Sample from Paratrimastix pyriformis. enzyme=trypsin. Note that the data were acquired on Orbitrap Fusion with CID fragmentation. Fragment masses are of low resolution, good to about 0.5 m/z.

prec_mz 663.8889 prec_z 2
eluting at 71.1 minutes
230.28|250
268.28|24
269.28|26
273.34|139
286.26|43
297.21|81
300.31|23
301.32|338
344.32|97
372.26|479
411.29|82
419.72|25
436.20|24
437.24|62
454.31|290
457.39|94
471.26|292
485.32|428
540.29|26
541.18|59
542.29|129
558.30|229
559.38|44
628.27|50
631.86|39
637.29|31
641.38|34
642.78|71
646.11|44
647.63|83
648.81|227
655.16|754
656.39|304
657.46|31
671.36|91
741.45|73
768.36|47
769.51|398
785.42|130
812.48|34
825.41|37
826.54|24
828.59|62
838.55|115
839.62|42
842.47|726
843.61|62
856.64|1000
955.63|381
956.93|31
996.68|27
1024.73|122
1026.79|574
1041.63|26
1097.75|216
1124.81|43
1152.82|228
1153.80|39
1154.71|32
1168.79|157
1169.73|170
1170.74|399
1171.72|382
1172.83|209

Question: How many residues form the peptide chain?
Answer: It contains 11 residues.

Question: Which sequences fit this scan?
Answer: {"[TMT6plex]-AALGNLSPAQR": "almost certain"}

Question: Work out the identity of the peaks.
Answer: y4+ at 471.26, y5+ at 558.30, y6+ at 671.36, y7+ at 785.42, y8+ at 842.47, y9+ at 955.63, y10+ at 1026.79, b1+ at 301.32, b2+ at 372.26, b3+ at 485.32, b4+ at 542.29, b6+ at 769.51, b7+ at 856.64, b9+ at 1024.73, b10+ at 1152.82, y2-NH3+ at 286.26, y4-NH3+ at 454.31, y5-H2O+ at 540.29, y7-NH3+ at 768.36, y8-NH3+ at 825.41, b7-H2O+ at 838.55, a1+ at 273.34, a2+ at 344.32, a3+ at 457.39, a7+ at 828.59, a9+ at 996.68, p-H2O++ at 655.16, y5+ iso1 at 559.38, y8-NH3+ iso1 at 826.54, y8+ iso1 at 843.61, b10+ iso1 at 1153.80